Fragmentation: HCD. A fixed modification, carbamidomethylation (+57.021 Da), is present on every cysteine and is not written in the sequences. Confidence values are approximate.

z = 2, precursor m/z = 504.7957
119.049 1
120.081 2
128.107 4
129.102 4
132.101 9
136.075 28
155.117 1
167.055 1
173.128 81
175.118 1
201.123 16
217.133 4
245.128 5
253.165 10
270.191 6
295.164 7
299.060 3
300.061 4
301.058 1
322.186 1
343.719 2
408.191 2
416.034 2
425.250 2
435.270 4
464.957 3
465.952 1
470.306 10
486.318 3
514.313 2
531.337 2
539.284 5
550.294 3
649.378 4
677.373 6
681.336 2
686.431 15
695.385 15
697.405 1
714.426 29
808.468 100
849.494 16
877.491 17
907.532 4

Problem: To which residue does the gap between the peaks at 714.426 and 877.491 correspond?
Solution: The observed gap, 163.065, agrees with the residue mass of tyrosine (Y), 163.063.

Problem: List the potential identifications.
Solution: TVIRPFYL (0.99)

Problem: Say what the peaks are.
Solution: {"120.081": "imm F", "132.101": "y1", "136.075": "imm Y", "173.128": "a2", "201.123": "b2", "217.133": "internal PF-CO", "245.128": "internal PF", "270.191": "internal IR", "295.164": "y2", "408.191": "internal PFY", "470.306": "b4", "514.313": "internal IRPF", "539.284": "y4", "686.431": "a6", "695.385": "y5", "697.405": "b6-NH3", "714.426": "b6", "808.468": "y6", "849.494": "a7", "877.491": "b7", "907.532": "y7"}

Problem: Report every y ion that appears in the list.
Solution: y1, y2, y4, y5, y6 and y7.

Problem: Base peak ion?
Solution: For m/z 808.468, the assignment is y6: the last 6 residues (IRPFYL), charge 1+.

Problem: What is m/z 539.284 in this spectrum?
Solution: For m/z 539.284, the assignment is y4: the last 4 residues (PFYL), charge 1+.